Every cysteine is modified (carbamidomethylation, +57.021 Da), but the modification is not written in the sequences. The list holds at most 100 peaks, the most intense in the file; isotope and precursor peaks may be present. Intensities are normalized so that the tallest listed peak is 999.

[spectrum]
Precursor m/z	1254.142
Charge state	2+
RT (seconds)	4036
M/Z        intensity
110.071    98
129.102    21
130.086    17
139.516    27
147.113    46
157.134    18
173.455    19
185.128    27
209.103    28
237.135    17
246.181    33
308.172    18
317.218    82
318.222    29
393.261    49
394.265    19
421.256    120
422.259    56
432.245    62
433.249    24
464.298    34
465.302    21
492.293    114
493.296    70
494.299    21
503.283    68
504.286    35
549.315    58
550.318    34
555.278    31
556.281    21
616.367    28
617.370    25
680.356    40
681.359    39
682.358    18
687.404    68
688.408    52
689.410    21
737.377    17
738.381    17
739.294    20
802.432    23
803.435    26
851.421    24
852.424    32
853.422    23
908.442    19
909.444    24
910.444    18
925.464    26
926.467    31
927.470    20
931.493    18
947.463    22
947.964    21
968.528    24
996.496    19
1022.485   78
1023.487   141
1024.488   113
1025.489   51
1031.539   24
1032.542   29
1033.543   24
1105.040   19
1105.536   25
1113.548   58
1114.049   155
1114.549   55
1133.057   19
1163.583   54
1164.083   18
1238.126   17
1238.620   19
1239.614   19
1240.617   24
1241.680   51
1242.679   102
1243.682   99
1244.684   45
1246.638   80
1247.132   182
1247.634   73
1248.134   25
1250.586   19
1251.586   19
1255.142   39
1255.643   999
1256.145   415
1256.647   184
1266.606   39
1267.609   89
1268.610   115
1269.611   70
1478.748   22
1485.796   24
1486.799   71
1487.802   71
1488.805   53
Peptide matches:
* AIVHAGMGNGNPFPLTQDALADAVK 0.99
Modifications: none
Elemental formula: C110H175N31O34S
Theoretical neutral mass: 2506.2638 Da
Intensity explained: 32%
Cleavages seen: 19 of 24
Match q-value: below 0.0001
Protein's organism: Sulfurospirillum multivorans
Peaks accounted for: 147.113: y1, 246.181: y2, 317.218: y3, 432.245: y4, 503.283: y5, 616.367: y6, 687.404: y7, 802.432: y8, 1031.539: y10, 1241.680: y12, 1485.796: y14, 185.128: b2, 421.256: b4, 492.293: b5, 549.315: b6, 680.356: b7, 737.377: b8, 851.421: b9, 908.442: b10, 1022.485: b11, 1266.606: b13, 129.102: y1-H2O, 130.086: y1-NH3, 157.134: a2, 393.261: a4, 464.298: a5, 1238.620: a13, 308.172: int. VHA, 555.278: int. PLTQD, 110.071: imm H, 318.222: y3 13C, 394.265: a4 13C, 422.259: b4 13C, 433.249: y4 13C, 465.302: a5 13C, 493.296: b5 13C, 494.299: b5 13C2, 504.286: y5 13C, 550.318: b6 13C, 556.281: int. PLTQD 13C, 688.408: y7 13C, 689.410: y7 13C2, 1032.542: y10 13C, 1033.543: y10 13C2, 1239.614: a13 13C, 1240.617: a13 13C2

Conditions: Species listed for the study: Sulfurospirillum multivorans and Sulfurospirillum cavolei NBRC 109482. Proteomics of Sulfurospirillum multivorans and Sulfurospirillum cavolei to study fermentative hydrogen production. Cells were grown on pyruvate alone (fermentation) or pyruvate with fumarate as electron acceptor (respiration), and their proteomes were compared to identify the hydrogenase and enzymes involved in fermentation. The sample: material: cells; extract: crude extract, short SDS gel cleanup. Peptides were generated by digestion with trypsin. Measured on Orbitrap Fusion (HCD).